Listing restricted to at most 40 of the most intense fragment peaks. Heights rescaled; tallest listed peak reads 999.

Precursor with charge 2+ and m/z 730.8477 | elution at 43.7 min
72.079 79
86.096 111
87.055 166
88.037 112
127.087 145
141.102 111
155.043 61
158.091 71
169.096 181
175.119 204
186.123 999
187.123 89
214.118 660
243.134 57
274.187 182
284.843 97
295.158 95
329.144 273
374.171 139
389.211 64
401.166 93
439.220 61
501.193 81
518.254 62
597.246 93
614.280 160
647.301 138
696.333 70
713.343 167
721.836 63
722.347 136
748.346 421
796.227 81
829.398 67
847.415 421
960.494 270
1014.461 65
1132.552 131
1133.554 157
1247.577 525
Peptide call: NVDGDIVTEEDVR (confidence 0.99)
Modified residues: none
Theoretical neutral mass: 1459.6791 Da
Precursor error: +1.2 ppm
Bond coverage: 10 of 12
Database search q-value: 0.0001
Peak identities:
- y1 +R, 175.119
- y2 +V, 274.187
- y3 +D, 389.211
- y4 +E, 518.254
- y5 +E, 647.301
- y6 +T, 748.346
- y7 +V, 847.415
- y8 +I, 960.494
- y10 +GD, 1132.552
- y11 +D, 1247.577
- b2 +NV, 214.118
- b3 +D, 329.144
- b5 +GD, 501.193
- b6 +I, 614.280
- b7 +V, 713.343
- y1-NH3, 158.091
- y7-H2O, 829.398
- b6-NH3, 597.246
- b7-NH3, 696.333
- a1, 87.055
- a2, 186.123
- prec-H2O 2+, 721.836
- prec-NH3 2+, 722.347
- internal DGDI, 401.166
- imm V, 72.079
- imm L/I, 86.096
- y10 13C, 1133.554

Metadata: Source organism: Haloferax mediterranei ATCC 33500. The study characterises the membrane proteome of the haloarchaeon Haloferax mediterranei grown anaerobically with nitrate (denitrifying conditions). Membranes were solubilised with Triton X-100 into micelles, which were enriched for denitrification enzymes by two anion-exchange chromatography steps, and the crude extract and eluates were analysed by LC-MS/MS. Experimental condition: strain: R-4 (ATCC 33500); material: membrane fraction (detergent micelles); genotype: wild type; treatment: anaerobic with 50 mM nitrate (denitrifying); time: 6 days anaerobic incubation; medium: 20% salt water with 0.5% yeast extract; extract: Triton X-100 solubilised membrane proteins; method: reversed-phase peptide LC, positive ESI QTOF, Auto MS/MS. Digestion was done with trypsin. The method of fragmentation was CID.